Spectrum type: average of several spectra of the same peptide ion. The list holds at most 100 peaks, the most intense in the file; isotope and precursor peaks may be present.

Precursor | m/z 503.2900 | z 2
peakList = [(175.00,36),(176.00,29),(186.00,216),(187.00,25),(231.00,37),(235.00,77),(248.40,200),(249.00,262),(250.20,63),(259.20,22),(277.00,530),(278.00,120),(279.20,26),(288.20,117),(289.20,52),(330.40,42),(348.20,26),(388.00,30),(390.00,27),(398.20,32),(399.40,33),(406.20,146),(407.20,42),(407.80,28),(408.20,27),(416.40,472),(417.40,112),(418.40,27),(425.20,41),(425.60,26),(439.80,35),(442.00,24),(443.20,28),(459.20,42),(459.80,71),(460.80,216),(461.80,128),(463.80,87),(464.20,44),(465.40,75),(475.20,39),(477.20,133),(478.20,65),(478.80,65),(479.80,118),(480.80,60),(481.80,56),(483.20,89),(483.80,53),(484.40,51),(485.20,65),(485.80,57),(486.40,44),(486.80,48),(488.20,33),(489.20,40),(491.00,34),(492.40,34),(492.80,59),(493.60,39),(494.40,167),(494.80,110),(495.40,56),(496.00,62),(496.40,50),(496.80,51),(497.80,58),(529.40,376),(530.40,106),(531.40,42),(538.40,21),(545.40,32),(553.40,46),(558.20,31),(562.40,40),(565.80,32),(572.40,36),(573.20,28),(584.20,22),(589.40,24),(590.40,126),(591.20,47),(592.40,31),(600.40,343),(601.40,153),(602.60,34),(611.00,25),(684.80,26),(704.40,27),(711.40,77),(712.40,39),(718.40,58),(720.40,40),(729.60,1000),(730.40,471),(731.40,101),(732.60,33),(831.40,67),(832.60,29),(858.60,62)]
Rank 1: FEEAIKLR 0.99
Modified residues: none
Elemental formula: C46H76N12O13
Cleavages seen: 7 of 7
Fragment matches: 729.60: y6 | 277.00: b2 | 416.40: y3 | 730.40: y6 M+1 | 529.40: y4 | 600.40: y5 | 249.00: a2 | 494.40: precursor-H2O 2+ | 601.40: y5 M+1 | 406.20: b3 | 477.20: b4 | 590.40: b5 | 288.20: y2 | 417.40: y3 M+1 | 530.40: y4 M+1 | 831.40: b7 | 858.60: y7 | 718.40: b6 | 407.20: b3 M+1 | 459.20: b4-H2O | 832.60: b7 M+1 | 259.20: b2-H2O

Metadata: Derived from Danio rerio. Fragmentation type: CID. Fragment tolerance: 0.5 m/z.